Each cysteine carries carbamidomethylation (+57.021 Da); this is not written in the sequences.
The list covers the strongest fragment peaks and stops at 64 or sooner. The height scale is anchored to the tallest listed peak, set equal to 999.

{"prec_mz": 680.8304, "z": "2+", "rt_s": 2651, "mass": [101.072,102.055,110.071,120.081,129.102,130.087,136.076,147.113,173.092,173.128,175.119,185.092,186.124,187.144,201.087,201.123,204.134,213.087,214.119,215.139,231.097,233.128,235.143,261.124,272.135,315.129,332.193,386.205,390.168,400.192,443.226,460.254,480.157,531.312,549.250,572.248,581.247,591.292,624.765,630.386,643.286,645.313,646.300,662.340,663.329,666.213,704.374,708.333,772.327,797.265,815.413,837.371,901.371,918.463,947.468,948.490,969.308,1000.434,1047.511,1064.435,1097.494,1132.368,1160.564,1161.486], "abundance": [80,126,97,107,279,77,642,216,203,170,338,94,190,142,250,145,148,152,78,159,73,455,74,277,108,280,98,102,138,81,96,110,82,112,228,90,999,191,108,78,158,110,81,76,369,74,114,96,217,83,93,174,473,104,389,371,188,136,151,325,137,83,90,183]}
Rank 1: AENVDQLMQQGK
Probability correct: 99%
Other contenders: -
PTMs: none
Elemental formula: C55H93N17O21S
Precursor mass error: +0.7 ppm
Matched intensity: 27%
Bonds covered: 10 of 11
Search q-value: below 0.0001
From protein: NUO10 homolog, NADH dehydrogenase (Ubiquinone) subunit 10 (NUO10, D8LIF1)
Residues: 58-69
Taxon: Ectocarpus siliculosus
Annotation: y(8) at 947.468, b(3) at 315.129, y(1)-H2O at 129.102, b(2) at 201.087, y(1) at 147.113, a(2) at 173.092, y(5) at 591.292, y(2)-H2O at 186.124, y(2) at 204.134, E immonium at 102.055, y(6) at 704.374, y(11)(2+) at 645.313, y(4) at 460.254, y(3) at 332.193, y(4)-NH3 at 443.226, y(7)-NH3 at 815.413, y(10) at 1160.564, Q immonium at 101.072, y(1)-NH3 at 130.087

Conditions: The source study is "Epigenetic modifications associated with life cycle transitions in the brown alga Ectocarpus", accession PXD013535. In terms of species, the sample is from Ectocarpus siliculosus. Sample details: strain: Ec32; material: histones from isolated nuclei; extract: acid-extracted histones, SDS-PAGE gel band, protease digest. Proteins were cut into peptides with trypsin. Instrument and fragmentation method: Q Exactive HF-X, HCD.